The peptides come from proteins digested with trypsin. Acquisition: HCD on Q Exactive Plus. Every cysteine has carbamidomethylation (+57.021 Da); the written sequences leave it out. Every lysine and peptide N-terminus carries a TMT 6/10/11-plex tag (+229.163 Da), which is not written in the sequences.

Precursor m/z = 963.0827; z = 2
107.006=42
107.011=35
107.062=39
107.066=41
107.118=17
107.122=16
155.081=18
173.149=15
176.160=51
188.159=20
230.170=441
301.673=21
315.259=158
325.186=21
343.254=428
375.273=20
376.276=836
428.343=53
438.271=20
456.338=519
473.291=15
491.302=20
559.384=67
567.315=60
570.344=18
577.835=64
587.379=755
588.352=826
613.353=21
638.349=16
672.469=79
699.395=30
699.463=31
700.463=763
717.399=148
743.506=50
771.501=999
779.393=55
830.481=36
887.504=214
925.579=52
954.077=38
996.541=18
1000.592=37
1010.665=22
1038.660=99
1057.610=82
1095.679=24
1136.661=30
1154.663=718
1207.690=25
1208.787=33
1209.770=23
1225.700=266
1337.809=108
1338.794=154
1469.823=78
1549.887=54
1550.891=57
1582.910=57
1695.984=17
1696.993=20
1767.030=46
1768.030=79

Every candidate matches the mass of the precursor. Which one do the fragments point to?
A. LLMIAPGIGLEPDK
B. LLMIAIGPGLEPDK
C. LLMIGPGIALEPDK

Answer: A
Match counts for b and y ions: 25 for A, 23 for B and 18 for C.

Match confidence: confident
Peak labels: 155.08 PG internal, 230.17 cleaved tag, 315.26 a1, 325.19 PGIG internal, 343.25 b1, 376.28 y1, 428.34 a2, 438.27 PGIGL internal, 456.34 b2, 473.29 y2-H2O, 491.30 y2, 559.38 a3, 567.32 PGIGLE internal, 570.34 y3-H2O, 577.84 y9++, 587.38 b3, 588.35 y3, 613.35 y10++, 672.47 a4, 699.40 y4-H2O, 700.46 b4, 717.40 y4, 743.51 a5, 771.50 b5, 830.48 y5, 887.50 y6, 925.58 b7, 954.08 parent-H2O++, 1000.59 y7, 1010.67 a8, 1038.66 b8, 1057.61 y8, 1095.68 b9, 1136.66 y9-H2O, 1154.66 y9, 1207.69 y10-H2O, 1225.70 y10, 1337.81 b11, 1338.79 y11, 1469.82 y12, 1549.89 b13, 1550.89 b13 isotope, 1582.91 y13